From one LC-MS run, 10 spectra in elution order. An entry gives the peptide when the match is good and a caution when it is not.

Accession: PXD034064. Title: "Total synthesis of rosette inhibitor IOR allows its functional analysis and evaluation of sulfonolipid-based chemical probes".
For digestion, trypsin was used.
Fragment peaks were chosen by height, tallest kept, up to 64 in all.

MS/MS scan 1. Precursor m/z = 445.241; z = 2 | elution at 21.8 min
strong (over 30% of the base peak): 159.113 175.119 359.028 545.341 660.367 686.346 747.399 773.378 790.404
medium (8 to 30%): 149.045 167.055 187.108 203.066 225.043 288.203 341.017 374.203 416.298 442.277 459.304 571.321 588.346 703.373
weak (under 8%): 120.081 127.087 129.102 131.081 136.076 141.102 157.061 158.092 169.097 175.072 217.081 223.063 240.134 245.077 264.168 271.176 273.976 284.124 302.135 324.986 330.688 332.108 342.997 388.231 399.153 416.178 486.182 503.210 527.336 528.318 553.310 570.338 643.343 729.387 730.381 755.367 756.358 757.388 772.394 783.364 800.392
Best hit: VSDEK[Carbamyl]IR - high, 90%
Taxon: Salpingoeca rosetta
Ions assigned:
158.092  y1-NH3
159.113  a2
169.097  b2-H2O
175.072  int. SD-CO
175.119  y1
187.108  b2
203.066  int. SD
217.081  int. DE-CO
245.077  int. DE
271.176  y2-NH3
284.124  b3-H2O
288.203  y2
302.135  b3
332.108  int. SDE
416.178  int. DEK[Carbamyl]
442.277  y3-NH3
459.304  y3
503.210  int. SDEK[Carbamyl]
570.338  y4-H2O
571.321  y4-NH3
588.346  y4
686.346  y5-NH3
703.373  y5
772.394  y6-H2O
773.378  y6-NH3
790.404  y6

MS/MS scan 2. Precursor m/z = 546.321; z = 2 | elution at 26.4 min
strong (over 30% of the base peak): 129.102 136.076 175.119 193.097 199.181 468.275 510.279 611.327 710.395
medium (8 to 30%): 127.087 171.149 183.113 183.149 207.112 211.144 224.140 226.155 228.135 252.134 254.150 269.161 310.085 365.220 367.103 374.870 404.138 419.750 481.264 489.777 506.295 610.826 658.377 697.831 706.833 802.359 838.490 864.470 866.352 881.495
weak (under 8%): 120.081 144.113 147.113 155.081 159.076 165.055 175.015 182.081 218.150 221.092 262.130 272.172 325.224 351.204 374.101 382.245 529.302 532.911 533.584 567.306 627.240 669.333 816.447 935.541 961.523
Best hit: not identified

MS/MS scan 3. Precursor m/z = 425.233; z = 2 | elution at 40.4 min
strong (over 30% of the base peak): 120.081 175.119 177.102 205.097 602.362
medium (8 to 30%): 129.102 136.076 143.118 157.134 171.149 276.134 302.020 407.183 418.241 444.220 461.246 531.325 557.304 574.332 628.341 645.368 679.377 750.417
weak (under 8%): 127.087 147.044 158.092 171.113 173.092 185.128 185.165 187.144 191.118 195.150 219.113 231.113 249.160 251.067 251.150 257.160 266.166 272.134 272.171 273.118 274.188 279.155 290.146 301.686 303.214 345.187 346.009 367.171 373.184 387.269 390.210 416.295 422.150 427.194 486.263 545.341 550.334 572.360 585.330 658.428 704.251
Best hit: GFALK[Carbamyl]DR - high, 90%
Taxon: Salpingoeca rosetta
Ions assigned:
120.081  Imm-F
157.134  int. AL-CO
158.092  y1-NH3
175.119  y1
177.102  a2
185.128  int. AL
191.118  int. FA-CO
205.097  b2
219.113  int. FA
272.134  y2-H2O
273.118  y2-NH3
276.134  b3
279.155  y4-NH3++
290.146  y2
444.220  y3-NH3
461.246  y3
557.304  y4-NH3
574.332  y4
628.341  y5-NH3
645.368  y5

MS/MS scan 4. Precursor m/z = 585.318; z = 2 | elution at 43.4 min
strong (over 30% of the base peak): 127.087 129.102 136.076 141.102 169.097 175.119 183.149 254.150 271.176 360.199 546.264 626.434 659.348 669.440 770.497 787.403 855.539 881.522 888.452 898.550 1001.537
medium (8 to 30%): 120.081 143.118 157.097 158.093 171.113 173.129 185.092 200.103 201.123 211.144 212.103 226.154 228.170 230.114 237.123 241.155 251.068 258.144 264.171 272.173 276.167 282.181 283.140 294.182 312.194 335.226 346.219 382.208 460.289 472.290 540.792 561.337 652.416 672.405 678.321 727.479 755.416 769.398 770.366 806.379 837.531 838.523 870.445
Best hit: APLTQIAN[Deamidated]NAR - high, 95%
Taxon: Salpingoeca rosetta
Ions assigned:
141.102  a2
158.093  y1-NH3
169.097  b2
175.119  y1
264.171  b3-H2O
282.181  b3
294.182  int. PLT-H2O
312.194  int. PLT
360.199  y3
540.792  y10-H2O++
546.264  y5
659.348  y6
787.403  y7
870.445  y8-H2O
888.452  y8
1001.537  y9

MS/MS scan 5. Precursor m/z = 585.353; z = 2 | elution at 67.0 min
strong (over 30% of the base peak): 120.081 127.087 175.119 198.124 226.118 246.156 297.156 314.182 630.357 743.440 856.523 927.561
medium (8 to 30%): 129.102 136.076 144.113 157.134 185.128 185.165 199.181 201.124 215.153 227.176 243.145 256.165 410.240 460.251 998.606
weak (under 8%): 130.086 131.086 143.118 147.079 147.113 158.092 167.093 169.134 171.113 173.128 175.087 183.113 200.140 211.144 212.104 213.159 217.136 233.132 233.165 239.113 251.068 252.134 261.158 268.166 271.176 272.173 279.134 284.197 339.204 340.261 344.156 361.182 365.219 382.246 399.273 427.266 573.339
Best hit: K[Carbamyl]AALLGLVDAR - moderate, 80%; or [Carbamyl]-KAALLGLVDAR - very low, 5%
Same sequence; the site is what is uncertain.
Taxon: Salpingoeca rosetta
Ions assigned (best match):
143.118  int. LG-CO
144.113  a1
157.134  int. AL-CO
158.092  y1-NH3
171.113  int. LG
175.119  y1
185.128  int. AL
185.165  int. LV-CO
199.181  int. LL-CO
213.159  int. LV
215.153  a2
226.118  b2-NH3
227.176  int. LL
243.145  b2
246.156  y2
256.165  int. AAL
284.197  int. LLG
297.156  b3-NH3
314.182  b3
344.156  y3-NH3
361.182  y3
399.273  a4
410.240  b4-NH3
427.266  b4
460.251  y4
573.339  y5
630.357  y6
743.440  y7
856.523  y8
927.561  y9
998.606  y10

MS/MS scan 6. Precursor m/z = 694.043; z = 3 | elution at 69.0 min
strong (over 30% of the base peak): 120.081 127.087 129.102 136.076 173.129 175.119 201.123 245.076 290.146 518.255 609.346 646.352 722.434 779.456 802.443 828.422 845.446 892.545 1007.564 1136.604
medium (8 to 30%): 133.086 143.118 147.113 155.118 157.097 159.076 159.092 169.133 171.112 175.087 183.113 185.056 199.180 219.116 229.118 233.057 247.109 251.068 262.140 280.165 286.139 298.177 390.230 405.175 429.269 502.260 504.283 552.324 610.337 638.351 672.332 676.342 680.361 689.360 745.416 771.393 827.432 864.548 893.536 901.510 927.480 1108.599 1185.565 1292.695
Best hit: RPNIAGLGLDEVGVK[Carbamyl]LDDR - high, 90%
Taxon: Salpingoeca rosetta
Ions assigned:
129.102  int. VG-CO
143.118  int. GL-CO
157.097  int. VG
171.112  int. GL
175.119  y1
201.123  int. LD-CO
229.118  int. LD
245.076  int. DE
286.139  int. GLD
290.146  y2
390.230  b8++
405.175  y3
504.283  b10++
518.255  y4
552.324  b5
609.346  b6
672.332  y5-NH3
689.360  y5
722.434  b7
771.393  y6-NH3
779.456  b8
827.432  y7-H2O
828.422  y7-NH3
845.446  y7
892.545  b9
927.480  y8-NH3
1007.564  b10
1136.604  b11
1292.695  b13

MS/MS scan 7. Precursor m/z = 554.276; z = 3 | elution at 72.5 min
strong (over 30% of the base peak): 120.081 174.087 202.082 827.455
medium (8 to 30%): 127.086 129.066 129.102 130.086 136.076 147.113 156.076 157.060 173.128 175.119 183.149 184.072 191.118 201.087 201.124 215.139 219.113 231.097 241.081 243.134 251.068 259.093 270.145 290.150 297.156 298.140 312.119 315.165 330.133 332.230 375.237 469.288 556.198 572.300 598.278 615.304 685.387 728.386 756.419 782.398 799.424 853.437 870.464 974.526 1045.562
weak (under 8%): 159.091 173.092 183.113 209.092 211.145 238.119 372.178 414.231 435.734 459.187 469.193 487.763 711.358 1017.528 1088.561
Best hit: unassigned

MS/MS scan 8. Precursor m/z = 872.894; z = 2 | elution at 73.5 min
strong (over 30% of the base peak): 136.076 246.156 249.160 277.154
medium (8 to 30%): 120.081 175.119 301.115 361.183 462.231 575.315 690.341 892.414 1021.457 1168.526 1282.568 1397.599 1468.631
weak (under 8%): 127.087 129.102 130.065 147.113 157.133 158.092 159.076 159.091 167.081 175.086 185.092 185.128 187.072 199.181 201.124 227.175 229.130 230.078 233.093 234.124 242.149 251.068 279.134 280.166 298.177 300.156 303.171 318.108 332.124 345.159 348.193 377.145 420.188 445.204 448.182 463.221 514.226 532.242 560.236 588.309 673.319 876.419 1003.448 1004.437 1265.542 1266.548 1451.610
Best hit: YLADNFEW[Oxidation]DLTDAR - moderate, 75%
Ions assigned:
120.081  Imm-F
136.076  Imm-Y
157.133  int. LA-CO
158.092  y1-NH3
159.076  int. AD-CO
159.091  Imm-W
175.119  y1
185.128  int. LA
187.072  int. AD
229.130  y2-NH3
230.078  int. DN
246.156  y2
249.160  a2
277.154  b2
300.156  int. LAD
301.115  int. ADN
318.108  int. W[Oxidation]D
332.124  int. EW[Oxidation]
348.193  b3
361.183  y3
377.145  int. DNF
445.204  b4-H2O
448.182  int. ADNF
462.231  y4
463.221  b4
532.242  int. W[Oxidation]DLT
560.236  b5-NH3
575.315  y5
673.319  y6-NH3
690.341  y6
892.414  y7
1003.448  y8-H2O
1004.437  y8-NH3
1021.457  y8
1168.526  y9
1265.542  b10-H2O
1266.548  b10-H2O isotope
1282.568  y10
1397.599  y11
1451.610  y12-NH3
1468.631  y12

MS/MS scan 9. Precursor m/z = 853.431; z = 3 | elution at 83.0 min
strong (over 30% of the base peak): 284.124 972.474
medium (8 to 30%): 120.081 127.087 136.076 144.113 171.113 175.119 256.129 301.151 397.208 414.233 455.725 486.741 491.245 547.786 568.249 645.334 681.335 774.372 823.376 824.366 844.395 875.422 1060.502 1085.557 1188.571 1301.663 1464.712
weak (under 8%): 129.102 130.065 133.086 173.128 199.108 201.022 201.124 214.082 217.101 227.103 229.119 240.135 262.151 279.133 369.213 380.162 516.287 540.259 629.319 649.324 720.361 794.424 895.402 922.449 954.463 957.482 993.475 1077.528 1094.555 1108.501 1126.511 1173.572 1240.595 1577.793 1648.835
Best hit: [+43.0058]-KEIPDFHALYLCLPTEENVQR - very low, 25%; or K[+43.0058]EIPDFHALYLCLPTEENVQR - very low, 10%
Same sequence; the site is what is uncertain.
Ions assigned (best match):
120.081  Imm-F
136.076  Imm-Y
144.113  a1
175.119  y1
199.108  b3-NH3++
217.101  int. LC
284.124  b2-NH3
301.151  b2
380.162  int. YLC
397.208  b3-NH3
414.233  b3
455.725  b7++
486.741  y8++
491.245  b8++
516.287  y4
547.786  b9++
568.249  int. PDFHA
629.319  b10++
645.334  y5
681.335  int. PDFHAL
774.372  y6
875.422  y7
954.463  y8-H2O
957.482  b16++
972.474  y8
1077.528  b9-NH3
1085.557  y9
1094.555  b9
1188.571  y10
1240.595  b10-NH3
1301.663  y11
1464.712  y12
1577.793  y13
1648.835  y14

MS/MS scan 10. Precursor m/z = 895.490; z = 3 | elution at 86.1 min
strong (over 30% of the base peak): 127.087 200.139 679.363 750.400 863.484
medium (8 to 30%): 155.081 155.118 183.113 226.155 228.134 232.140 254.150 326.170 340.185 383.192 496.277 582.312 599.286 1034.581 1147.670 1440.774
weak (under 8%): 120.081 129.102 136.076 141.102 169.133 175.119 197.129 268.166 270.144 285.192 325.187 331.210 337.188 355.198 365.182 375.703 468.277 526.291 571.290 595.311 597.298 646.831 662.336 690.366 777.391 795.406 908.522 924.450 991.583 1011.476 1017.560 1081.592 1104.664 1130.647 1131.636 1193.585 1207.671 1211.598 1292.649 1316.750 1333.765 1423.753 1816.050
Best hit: NLPGVELCPVESLSVLK[+43.0058]LAPGGHVGR - low, 40%
Ions assigned:
127.087  int. PG-CO
155.081  int. PG
169.133  int. PV-CO
175.119  y1
197.129  int. PV
200.139  a2
228.134  b2
232.140  y2
254.150  int. PGV
268.166  int. LPG
285.192  int. LK[+43.0058]
325.187  b3
326.170  int. PVE
331.210  y3
340.185  y7++
365.182  b4-NH3
375.703  y8++
383.192  int. PGVE
496.277  int. PGVEL
526.291  int. PVESL
582.312  y6
599.286  int. PGVELC
662.336  y7-NH3
679.363  y7
750.400  y8
863.484  y9
1017.560  y10-NH3
1034.581  y10
1130.647  y11-NH3
1147.670  y11
1316.750  y13-NH3
1333.765  y13